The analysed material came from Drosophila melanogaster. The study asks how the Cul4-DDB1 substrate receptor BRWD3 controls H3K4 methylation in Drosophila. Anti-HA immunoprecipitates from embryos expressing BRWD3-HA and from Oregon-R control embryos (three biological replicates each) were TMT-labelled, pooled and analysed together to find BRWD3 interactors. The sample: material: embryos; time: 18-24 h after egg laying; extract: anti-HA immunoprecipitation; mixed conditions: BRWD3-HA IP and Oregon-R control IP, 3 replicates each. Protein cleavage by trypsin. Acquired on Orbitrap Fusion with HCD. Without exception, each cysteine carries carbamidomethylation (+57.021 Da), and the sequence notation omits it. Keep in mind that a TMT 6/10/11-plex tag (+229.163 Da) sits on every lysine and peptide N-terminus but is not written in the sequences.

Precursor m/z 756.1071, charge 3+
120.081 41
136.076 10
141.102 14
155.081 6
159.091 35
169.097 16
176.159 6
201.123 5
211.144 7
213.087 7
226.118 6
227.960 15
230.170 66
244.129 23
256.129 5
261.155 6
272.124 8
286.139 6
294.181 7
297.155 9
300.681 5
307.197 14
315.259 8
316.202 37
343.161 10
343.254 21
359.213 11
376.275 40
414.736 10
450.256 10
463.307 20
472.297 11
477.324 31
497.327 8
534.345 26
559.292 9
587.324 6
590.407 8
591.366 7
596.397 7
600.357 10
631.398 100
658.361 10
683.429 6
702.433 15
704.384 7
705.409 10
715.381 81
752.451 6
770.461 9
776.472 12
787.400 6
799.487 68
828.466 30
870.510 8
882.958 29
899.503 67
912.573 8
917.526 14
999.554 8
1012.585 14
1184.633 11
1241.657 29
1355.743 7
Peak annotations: y1 = 376.28, y2 = 477.32, y3 = 534.35, y4 = 631.40, y4++ = 316.20, y5 = 702.43, y6 = 799.49, y7 = 912.57, y14++ = 776.47, b1 = 359.21, b2 = 472.30, b3 = 600.36, b4 = 715.38, b5 = 828.47, b6 = 899.50, b7 = 1012.59, b9 = 1184.63, b10 = 1241.66, y4-H2O++ = 307.20, PA-CO internal = 141.10, PG internal = 155.08, PA internal = 169.10, LP internal = 211.14, APG internal = 226.12, PGT internal = 256.13, LGD internal = 286.14, LGDG internal = 343.16, whole tag = 230.17
Assignment: ELQDIALGDGILPAPGTK, secure
PTMs: only the fixed ones; Chemical formula: C96[13C]8H174N22[15N]2O31; Theoretical neutral mass: 2265.2986 Da; Precursor error: +0.4 ppm; Share of listed intensity explained: 65%; Cleavages seen: 16 of 17; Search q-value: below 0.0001; Residues the ladder does not order: G8-D9